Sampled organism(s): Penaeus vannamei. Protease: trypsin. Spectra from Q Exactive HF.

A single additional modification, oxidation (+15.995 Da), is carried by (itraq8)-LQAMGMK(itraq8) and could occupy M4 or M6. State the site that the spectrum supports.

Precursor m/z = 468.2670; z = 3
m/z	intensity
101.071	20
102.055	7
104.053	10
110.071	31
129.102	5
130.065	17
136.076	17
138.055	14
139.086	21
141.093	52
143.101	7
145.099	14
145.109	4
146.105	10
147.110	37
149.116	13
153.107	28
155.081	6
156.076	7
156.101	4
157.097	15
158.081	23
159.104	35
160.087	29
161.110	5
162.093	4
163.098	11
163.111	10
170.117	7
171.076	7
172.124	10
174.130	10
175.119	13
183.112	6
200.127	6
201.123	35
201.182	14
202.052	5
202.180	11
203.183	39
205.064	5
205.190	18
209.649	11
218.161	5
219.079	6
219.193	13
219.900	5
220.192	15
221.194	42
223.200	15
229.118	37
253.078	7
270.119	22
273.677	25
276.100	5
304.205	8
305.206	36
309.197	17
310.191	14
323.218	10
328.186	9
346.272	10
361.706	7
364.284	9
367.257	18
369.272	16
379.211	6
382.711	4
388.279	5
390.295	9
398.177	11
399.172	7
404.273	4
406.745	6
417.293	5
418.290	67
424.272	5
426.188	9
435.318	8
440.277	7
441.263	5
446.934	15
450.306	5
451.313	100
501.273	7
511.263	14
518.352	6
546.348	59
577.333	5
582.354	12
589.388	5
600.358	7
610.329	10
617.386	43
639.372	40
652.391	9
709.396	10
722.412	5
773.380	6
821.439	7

With the modification at M4, the peptide reads (itraq8)-LQAM(ox)GMK(itraq8). The ion evidence from y2 at 582.354, y3 at 639.372 and b5 at 821.439 matches a modified M4 and not a modification on M6.

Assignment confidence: 0.99
Peak labels: 451.313 [y1]; 582.354 [y2]; 639.372 [y3]; 418.290 [b1]; 546.348 [b2]; 617.386 [b3]; 821.439 [b5]; 722.412 [y4-CH4SO]; 600.358 [b3-NH3]; 390.295 [a1]; 518.352 [a2]; 589.388 [a3]; 446.934 [parent-CH4SO³⁺]; 276.100 [AM(ox)G internal]; 101.071 [immonium Q]; 104.053 [immonium M]; 305.206 [cleaved tag]